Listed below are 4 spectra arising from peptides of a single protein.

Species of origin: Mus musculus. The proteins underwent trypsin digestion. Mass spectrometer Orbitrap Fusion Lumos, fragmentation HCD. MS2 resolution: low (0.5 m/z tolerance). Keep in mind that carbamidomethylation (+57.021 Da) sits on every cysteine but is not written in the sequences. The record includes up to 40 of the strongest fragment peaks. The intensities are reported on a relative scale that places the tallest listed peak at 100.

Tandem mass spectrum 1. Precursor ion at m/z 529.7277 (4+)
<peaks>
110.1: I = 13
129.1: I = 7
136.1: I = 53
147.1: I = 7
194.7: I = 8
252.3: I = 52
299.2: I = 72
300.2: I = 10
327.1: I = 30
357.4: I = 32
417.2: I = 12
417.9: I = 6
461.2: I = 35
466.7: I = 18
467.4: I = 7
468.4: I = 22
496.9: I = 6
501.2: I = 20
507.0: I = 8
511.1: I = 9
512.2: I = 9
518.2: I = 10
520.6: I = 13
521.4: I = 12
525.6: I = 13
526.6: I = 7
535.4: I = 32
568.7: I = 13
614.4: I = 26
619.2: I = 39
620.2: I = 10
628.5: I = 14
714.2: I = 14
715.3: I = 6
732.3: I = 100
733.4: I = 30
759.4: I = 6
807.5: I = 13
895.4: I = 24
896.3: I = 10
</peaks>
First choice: DCHGEDFSVHVTNDDRGR
Probability: 0.99
Other candidates: none close
Annotation:
- 732.3: y6
- 252.3: y4^2
- 535.4: y9^2
- 357.4: y9^3
- 733.4: y6+i
- 614.4: y16^3
- 468.4: y12^3
- 466.7: y8^2
- 628.5: y11^2
- 714.2: b6
- 525.6: precursor-H2O^4
- 110.1: H immonium
- 568.7: y15^3
- 807.5: b14^2
- 417.2: y7^2
- 194.7: y3^2
- 507.0: y13^3
- 759.4: y13^2

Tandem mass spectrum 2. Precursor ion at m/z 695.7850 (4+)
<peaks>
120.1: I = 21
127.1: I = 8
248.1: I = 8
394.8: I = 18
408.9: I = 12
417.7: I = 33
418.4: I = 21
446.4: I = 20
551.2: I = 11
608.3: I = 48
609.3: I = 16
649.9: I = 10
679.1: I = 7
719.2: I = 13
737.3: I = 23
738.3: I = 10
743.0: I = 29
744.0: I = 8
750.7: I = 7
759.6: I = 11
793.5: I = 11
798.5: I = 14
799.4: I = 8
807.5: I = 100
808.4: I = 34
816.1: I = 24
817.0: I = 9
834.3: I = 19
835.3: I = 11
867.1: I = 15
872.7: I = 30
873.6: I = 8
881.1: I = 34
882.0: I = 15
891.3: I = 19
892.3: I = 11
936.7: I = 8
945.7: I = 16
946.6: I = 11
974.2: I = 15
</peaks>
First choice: SCLSQGREHQDGEEFEGPEGSCER
Probability: 0.99
Other candidates: none close
Annotation:
- 807.5: b14^2 or y21^3
- 608.3: y5
- 881.1: b15^2
- 417.7: y7^2
- 743.0: b13^2
- 737.3: y6
- 120.1: F immonium
- 446.4: y8^2
- 891.3: y8
- 834.3: y7
- 945.7: b16^2
- 609.3: y5+i
- 974.2: b17^2
- 798.5: b14-H2O^2
- 719.2: y6-H2O
- 551.2: y4
- 892.3: y8+i
- 835.3: y7+i
- 649.9: b11^2 or b17^3
- 738.3: y6+i
- 248.1: b2

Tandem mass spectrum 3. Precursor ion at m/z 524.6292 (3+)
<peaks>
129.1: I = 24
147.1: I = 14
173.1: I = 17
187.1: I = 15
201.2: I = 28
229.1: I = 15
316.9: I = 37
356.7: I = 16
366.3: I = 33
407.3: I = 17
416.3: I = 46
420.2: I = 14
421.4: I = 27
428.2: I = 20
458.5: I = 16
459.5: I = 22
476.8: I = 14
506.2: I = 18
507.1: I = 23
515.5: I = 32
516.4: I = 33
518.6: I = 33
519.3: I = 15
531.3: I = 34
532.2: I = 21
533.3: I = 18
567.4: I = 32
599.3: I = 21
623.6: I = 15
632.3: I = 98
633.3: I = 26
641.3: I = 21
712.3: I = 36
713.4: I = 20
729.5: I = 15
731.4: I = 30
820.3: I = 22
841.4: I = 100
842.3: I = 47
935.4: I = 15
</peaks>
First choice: LERLEAEVTDLRK
Probability: 0.99
Other candidates: none close
Annotation:
- 841.4: b7
- 632.3: y5
- 842.3: b7+i
- 416.3: y3
- 316.9: y5^2
- 712.3: b6
- 531.3: y4
- 518.6: precursor-H2O^3
- 366.3: y6^2
- 731.4: y6
- 421.4: b7^2
- 633.3: y5+i
- 129.1: y1-H2O
- 641.3: b5
- 356.7: b6^2
- 147.1: y1

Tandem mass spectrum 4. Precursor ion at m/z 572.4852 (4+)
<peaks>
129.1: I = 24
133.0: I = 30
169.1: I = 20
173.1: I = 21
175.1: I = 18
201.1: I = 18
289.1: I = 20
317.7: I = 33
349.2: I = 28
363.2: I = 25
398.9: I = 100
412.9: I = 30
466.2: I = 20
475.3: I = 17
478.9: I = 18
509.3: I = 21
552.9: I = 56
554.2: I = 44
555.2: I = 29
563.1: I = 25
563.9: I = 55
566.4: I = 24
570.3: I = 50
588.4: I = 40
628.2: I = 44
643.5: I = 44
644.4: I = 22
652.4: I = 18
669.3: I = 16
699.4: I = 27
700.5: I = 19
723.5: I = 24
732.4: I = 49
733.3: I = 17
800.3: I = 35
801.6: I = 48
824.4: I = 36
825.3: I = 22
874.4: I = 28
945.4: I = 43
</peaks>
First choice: LGHCCPVCQASGCTEGNSHR
Probability: 0.99
Other candidates: none close
Annotation:
- 552.9: y10^2
- 570.3: y5
- 732.4: y13^2
- 554.2: y15^3
- 628.2: b5
- 588.4: y11^2
- 824.4: b7
- 800.3: y7
- 412.9: b7^2
- 699.4: y6
- 363.2: b6^2
- 723.5: y13-H2O^2
- 825.3: b7+i
- 509.3: y9^2
- 175.1: y1
- 652.4: y12^2

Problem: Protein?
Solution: Kielin/chordin-like protein (Kcp, Q3U492).